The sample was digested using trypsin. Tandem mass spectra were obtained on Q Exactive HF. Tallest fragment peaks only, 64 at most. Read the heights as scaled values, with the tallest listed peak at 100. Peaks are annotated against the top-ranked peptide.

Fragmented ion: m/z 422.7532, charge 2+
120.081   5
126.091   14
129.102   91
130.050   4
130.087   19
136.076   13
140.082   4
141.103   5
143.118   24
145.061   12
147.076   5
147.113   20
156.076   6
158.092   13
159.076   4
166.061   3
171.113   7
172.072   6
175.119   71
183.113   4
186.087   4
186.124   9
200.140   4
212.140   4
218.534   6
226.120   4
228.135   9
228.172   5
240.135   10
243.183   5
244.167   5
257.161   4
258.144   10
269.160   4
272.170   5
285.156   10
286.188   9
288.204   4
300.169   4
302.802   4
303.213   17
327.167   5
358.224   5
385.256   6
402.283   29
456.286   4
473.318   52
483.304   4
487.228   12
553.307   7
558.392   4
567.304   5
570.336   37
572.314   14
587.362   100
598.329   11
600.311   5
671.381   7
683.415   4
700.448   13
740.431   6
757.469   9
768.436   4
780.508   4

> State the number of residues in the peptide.
The peptide is 8 residues long.

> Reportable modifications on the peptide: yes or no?
None.

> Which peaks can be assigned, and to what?
175.119 is y1; 303.213 is y2; 402.283 is y3; 473.318 is y4; 587.362 is y5; 700.448 is y6; 757.469 is y7; 145.061 is b2; 258.144 is b3; 158.092 is y1-NH3; 286.188 is y2-NH3; 385.256 is y3-NH3; 570.336 is y5-NH3; 683.415 is y6-NH3; 240.135 is b3-H2O; 143.118 is internal-GL-CO; 171.113 is internal-GL; 186.087 is internal-NA; 200.140 is internal-LN-CO; 228.135 is internal-LN; 228.172 is internal-VK; 285.156 is internal-GLN

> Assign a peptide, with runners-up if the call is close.
SGLNAVKR, probability 99%

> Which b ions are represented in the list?
b2 and b3.

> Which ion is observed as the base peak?
mz=587.362; ion=y5; description=the last 5 residues (NAVKR), charge 1+

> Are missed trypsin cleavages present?
1, C-terminal to K7.

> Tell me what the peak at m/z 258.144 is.
Peak m/z 258.144 -> b3: the first 3 residues (SGL), charge 1+.